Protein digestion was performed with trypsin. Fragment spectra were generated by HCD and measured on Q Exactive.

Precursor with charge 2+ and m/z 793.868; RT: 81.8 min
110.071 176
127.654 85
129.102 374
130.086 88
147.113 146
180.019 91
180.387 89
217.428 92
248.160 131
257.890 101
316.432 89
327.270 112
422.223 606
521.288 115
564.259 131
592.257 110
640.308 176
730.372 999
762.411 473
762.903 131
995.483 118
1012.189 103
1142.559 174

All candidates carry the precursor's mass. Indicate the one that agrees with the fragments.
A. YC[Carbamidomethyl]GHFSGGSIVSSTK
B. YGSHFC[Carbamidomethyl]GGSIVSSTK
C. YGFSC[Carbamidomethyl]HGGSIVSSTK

Select B (YGSHFC[Carbamidomethyl]GGSIVSSTK).

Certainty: 0.99
Annotation:
y1: 147.11
y2: 248.16
y4: 422.22
y5: 521.29
y10: 995.48
y11: 1142.56
y12++: 640.31
b5: 592.26
y1-H2O: 129.10
y1-NH3: 130.09
a5: 564.26
immonium H: 110.07